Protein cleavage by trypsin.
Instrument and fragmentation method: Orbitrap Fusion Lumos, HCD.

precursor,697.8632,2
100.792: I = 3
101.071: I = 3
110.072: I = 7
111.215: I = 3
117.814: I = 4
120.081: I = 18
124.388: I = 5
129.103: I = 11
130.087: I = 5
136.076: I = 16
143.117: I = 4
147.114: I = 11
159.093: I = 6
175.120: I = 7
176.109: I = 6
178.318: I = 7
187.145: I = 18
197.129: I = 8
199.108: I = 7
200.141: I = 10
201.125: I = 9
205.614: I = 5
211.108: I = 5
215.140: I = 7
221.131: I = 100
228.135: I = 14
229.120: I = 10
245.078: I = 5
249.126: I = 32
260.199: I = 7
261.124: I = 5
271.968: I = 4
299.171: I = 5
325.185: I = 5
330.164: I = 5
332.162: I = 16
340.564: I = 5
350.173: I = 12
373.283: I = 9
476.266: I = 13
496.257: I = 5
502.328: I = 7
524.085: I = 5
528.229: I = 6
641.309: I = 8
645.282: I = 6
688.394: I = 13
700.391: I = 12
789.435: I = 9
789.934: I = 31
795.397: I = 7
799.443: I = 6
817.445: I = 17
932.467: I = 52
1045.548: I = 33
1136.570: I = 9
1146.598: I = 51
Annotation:
147.114: y1 +K
260.199: y2 +L
373.283: y3 +L
502.328: y4 +E
688.394: y6 +AD
817.445: y7 +E
932.467: y8 +D
1045.548: y9 +L
1146.598: y10 +T
249.126: b2 +TF
350.173: b3 +T
129.103: y1-H2O
130.087: y1-NH3
332.162: b3-H2O
221.131: a2
187.145: internal TL-CO
197.129: internal TL-H2O
201.125: internal LD-CO
215.140: internal TL
229.120: internal LD
245.078: internal DE
120.081: imm F
Peptide matches:
1) TFTLDEADELLK, 99%
PTMs: none; Calculated monoisotopic mass: 1393.6977 Da; Error: +10.2 ppm; Share of listed intensity explained: 64%; Bond coverage: 9 of 11; Neutral mass: 1393.712 Da; Order not fixed by the main ion series: T1-F2, A7-D8